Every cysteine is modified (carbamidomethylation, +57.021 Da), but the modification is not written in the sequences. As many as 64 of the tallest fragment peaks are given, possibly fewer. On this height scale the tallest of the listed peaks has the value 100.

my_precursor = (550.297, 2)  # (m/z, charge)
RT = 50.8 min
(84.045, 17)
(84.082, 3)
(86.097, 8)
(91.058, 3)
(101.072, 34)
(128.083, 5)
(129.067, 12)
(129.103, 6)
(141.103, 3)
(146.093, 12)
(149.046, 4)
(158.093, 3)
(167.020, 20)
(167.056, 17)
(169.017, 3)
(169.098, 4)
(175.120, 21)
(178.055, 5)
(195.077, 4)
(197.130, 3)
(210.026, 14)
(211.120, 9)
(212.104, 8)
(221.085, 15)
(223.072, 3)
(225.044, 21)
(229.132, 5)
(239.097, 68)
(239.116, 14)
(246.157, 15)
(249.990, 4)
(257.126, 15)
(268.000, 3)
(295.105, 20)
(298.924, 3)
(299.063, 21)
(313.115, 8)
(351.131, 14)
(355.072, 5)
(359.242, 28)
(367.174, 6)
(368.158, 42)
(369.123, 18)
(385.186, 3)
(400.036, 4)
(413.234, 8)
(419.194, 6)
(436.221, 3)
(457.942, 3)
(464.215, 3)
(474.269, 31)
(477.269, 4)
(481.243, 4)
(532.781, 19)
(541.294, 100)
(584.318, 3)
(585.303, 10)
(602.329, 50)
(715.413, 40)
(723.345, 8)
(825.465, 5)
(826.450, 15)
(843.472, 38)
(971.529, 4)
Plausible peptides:
#1 QQQLQDLAR [high]
PTMs: none | Elemental formula: C45H78N16O16 | Calculated mass: 1098.5782 Da | Neutral mass: 1098.579 Da
Fragment assignments: 541.29 is precursor-H2O++ | 602.33 is y5 | 368.16 is b3-NH3 | 715.41 is y6 | 843.47 is y7 | 101.07 is a1 | 474.27 is y4 | 359.24 is y3 | 175.12 is y1 | 84.05 is imm. Q-NH3 | 257.13 is b2 | 826.45 is y7-NH3 | 246.16 is y2 | 239.12 is b2-H2O | 585.30 is y5-NH3 | 86.10 is imm. L/I | 413.23 is y7-H2O++ | 723.35 is b6-H2O | 367.17 is b3-H2O | 825.47 is y7-H2O | 229.13 is a2 | 481.24 is b4-NH3 | 971.53 is y8 | 477.27 is y8-H2O++ | 158.09 is y1-NH3 | 385.19 is b3 | 584.32 is y5-H2O

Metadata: Enzyme used for proteolysis: trypsin. The data come from Q Exactive.